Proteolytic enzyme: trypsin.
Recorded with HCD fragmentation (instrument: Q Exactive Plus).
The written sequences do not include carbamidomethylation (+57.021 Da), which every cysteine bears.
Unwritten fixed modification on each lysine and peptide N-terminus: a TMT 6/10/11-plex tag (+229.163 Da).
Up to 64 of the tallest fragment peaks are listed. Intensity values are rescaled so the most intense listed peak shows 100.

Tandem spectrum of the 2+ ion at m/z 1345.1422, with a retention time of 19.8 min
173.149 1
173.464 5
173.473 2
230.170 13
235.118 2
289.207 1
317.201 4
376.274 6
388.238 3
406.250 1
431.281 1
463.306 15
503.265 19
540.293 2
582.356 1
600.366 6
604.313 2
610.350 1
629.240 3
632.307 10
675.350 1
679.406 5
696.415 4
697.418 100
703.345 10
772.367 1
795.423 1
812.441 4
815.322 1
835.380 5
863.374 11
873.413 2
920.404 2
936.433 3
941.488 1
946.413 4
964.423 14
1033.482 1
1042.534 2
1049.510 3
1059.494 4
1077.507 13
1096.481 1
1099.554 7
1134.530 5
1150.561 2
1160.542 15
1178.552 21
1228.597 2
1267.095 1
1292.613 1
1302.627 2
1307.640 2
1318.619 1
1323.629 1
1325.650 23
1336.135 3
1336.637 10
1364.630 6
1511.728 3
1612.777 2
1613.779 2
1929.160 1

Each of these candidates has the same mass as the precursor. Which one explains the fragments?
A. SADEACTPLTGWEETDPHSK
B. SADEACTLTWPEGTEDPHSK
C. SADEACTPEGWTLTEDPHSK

Option B, SADEACTLTWPEGTEDPHSK. A count of matched b and y ions gives 13 for A, 22 for B and 14 for C.

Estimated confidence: confident
Annotation:
cleaved tag 230.170
internal-PH 235.118
a1 289.207
b1 317.201
y1 376.274
b2 388.238
y2 463.306
b3 503.265
y3-H2O 582.356
y3 600.366
a4 604.313
internal-PEGTED 629.240
b4 632.307
a5 675.350
y4-H2O 679.406
y4 697.418
b5 703.345
y5-NH3 795.423
y5 812.441
a6 835.380
b6 863.374
a7 936.433
y6 941.488
b7-H2O 946.413
b7 964.423
y7 1042.534
a8 1049.510
b8-H2O 1059.494
b8 1077.507
y8 1099.554
a9 1150.561
b9-H2O 1160.542
b9 1178.552
y9 1228.597
y10-H2O 1307.640
y10 1325.650
prec-H2O^2+ 1336.135
prec-NH3^2+ 1336.637
b10 1364.630
y11 1511.728
y12 1612.777
y12 isotope 1613.779